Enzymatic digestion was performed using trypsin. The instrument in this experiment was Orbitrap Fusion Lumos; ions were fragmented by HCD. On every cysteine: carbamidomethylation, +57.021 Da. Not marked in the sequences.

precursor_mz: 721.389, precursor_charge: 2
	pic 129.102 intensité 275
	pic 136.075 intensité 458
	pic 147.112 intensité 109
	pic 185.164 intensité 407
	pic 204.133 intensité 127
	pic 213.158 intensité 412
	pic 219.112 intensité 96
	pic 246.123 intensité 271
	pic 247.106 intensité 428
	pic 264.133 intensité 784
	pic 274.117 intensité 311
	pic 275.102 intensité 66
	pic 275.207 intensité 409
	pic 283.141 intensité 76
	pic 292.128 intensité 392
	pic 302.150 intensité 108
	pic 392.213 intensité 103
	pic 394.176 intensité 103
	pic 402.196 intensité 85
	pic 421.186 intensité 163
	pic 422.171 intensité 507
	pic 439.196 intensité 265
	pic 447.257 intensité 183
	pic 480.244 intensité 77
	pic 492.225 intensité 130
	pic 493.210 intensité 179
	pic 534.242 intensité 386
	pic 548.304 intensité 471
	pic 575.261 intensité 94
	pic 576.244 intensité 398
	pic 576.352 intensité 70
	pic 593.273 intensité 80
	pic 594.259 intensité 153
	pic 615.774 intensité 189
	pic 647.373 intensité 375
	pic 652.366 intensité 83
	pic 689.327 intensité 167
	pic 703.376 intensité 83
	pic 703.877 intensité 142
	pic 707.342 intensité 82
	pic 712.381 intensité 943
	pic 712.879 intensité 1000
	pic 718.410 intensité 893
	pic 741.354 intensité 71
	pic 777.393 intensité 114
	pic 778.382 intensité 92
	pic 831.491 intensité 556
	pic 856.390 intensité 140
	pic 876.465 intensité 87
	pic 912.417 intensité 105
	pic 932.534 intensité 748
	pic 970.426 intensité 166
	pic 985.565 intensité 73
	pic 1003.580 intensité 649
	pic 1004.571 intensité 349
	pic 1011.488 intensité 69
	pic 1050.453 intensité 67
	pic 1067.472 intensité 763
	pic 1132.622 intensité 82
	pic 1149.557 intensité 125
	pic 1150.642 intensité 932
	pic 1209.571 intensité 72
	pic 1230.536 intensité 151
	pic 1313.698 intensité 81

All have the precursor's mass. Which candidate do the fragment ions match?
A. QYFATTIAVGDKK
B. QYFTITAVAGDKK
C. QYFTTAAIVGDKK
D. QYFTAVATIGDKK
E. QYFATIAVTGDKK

Result: E, QYFATIAVTGDKK. b and y ions that find a matching peak: 10 for A, 8 for B, 8 for C, 9 for D and 13 for E.

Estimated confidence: confident
Fragment ions:
129.102 → y_1-H2O
136.075 → imm. Y
147.112 → y_1
219.112 → int(FA)
264.133 → a_2
274.117 → b_2-H2O
275.102 → b_2-NH3
275.207 → y_2
292.128 → b_2
402.196 → int(TGDK)
421.186 → b_3-H2O
422.171 → b_3-NH3
439.196 → b_3
447.257 → y_4
492.225 → b_4-H2O
493.210 → b_4-NH3
548.304 → y_5
593.273 → b_5-H2O
594.259 → b_5-NH3
647.373 → y_6
707.342 → b_6-NH3
712.381 → parent-H2O(2+)
712.879 → parent-NH3(2+)
718.410 → y_7
777.393 → b_7-H2O
778.382 → b_7-NH3
831.491 → y_8
876.465 → b_8-H2O
932.534 → y_9
985.565 → y_10-H2O
1003.580 → y_10
1132.622 → y_11-H2O
1149.557 → b_11-H2O
1150.642 → y_11
1313.698 → y_12